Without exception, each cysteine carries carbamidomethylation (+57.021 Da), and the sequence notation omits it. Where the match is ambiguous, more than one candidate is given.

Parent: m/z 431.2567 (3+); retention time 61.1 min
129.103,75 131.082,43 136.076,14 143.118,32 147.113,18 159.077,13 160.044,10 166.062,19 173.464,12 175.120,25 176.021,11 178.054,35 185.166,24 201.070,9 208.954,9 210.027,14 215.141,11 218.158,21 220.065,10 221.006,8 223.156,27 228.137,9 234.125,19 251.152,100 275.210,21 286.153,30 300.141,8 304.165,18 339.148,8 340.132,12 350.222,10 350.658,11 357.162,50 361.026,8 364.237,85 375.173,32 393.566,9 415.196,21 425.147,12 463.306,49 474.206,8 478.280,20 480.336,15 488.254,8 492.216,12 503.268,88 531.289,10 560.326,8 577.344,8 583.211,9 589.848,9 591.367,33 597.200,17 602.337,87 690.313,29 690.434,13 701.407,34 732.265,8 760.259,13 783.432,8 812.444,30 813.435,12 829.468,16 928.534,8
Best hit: LHIVQVVCK[+68.0262]K (0.90)
Mods: crotonylation on K9; Molecular formula: C59H102N16O14S; Monoisotopic mass: 1290.7482 Da; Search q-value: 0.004; Protein: Chloride intracellular channel protein 1 (CLIC1, O00299); Protein's organism: Homo sapiens; Order taken from the database: C8-K9
Annotated peaks:
y1-H2O: 129.103
y1: 147.113
a2: 223.156
int. VQ: 228.137
b2: 251.152
int. HIV: 350.222
int. CK[+68.0262]: 357.162
b3: 364.237
y9^3+: 393.566
b4: 463.306
int. HIVQ: 478.280
y3: 503.268
y9^2+: 589.848
b5: 591.367
y4: 602.337
b6: 690.434
y5: 701.407
y6-NH3: 812.444
y6: 829.468
y7: 928.534

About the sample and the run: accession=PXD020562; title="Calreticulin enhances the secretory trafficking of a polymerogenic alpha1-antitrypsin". Sample organism: Homo sapiens. The sample: strain: Huh7.5; material: hepatoma cells; treatment: transfected with eYFP-ATZ; extract: GFP-Trap pull-down of eYFP-ATZ. Digested with trypsin. Precursor fragmentation: HCD.